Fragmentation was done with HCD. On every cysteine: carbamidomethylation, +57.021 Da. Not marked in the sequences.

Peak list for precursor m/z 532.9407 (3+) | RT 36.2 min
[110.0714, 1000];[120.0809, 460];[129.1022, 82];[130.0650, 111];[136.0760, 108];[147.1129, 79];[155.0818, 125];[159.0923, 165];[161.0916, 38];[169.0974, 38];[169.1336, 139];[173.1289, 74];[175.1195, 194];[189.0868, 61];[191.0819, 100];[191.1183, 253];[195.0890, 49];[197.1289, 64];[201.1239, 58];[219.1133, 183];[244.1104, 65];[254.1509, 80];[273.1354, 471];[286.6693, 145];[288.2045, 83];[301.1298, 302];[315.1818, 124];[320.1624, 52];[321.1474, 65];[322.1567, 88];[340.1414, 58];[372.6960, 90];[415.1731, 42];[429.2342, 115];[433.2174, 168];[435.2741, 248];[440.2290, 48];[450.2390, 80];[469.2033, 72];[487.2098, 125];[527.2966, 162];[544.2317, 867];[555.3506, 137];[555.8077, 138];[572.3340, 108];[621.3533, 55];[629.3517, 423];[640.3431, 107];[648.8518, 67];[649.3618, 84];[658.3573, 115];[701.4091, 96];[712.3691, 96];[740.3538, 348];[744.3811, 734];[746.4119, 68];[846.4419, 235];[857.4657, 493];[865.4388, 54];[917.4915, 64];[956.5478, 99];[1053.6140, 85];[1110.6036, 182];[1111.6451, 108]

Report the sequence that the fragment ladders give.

The precursor has m/z 532.9407 and charge 3+, which gives a neutral mass of 1595.800 Da.

Starting from water plus a proton (19.018), the y series reads from the C-terminus:
y1 175.1195: +156.1017 = R
y2 288.2045: +113.0850 = L/I
y3 435.2741: +147.0696 = F
y4 572.3340: +137.0599 = H
y5 629.3517: +57.0177 = G
y6 744.3811: +115.0294 = D
y7 857.4657: +113.0846 = L/I
y8 956.5478: +99.0821 = V
y10 1110.6036: +154.0558 = a gap that fits G + P (order open)
What remains between the final y ion and the whole peptide (MH+)? 486.20 = an open gap

Start at 1.007 (a proton) and follow the b series from the N-terminus:
b2 301.1298: +300.1225 = a gap that fits H + Y, or N + W (order open)
b3 487.2098: +186.0800 = W
b4 544.2317: +57.0219 = G
b6 740.3538: +196.1221 = a gap that fits P + V (order open)

Between the cleavages of b 544.2317 and y 956.5478, by the precursor mass: 97.04 = P

Together the steps give [300.1225]WGPVLDGHFLR, with each open stretch written as its mass. L = Leu or Ile.

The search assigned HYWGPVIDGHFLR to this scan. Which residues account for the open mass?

300.1225: HY, 300.122 by calculation
The whole peptide comes to 1595.800 Da, against 1595.800 measured.

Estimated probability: 99%
Fragment matches:
imm H	110.07
imm F	120.08
imm Y	136.08
int(GP)	155.08
imm W	159.09
int(PV-CO)	169.13
y1	175.12
int(GH)	195.09
int(PV)	197.13
b3(2+)	244.11
int(GPV)	254.15
a2	273.14
y4(2+)	286.67
y2	288.20
b2	301.13
y5(2+)	315.18
b5(2+)	321.15
y6(2+)	372.70
y7(2+)	429.23
y3	435.27
int(WGPV)	440.23
b3-H2O	469.20
b3	487.21
y9(2+)	527.30
b4	544.23
y10(2+)	555.81
y4	572.33
y5	629.35
y11-NH3(2+)	640.34
y11(2+)	648.85
b6	740.35
y6	744.38
y7	857.47
y8	956.55
y10	1110.60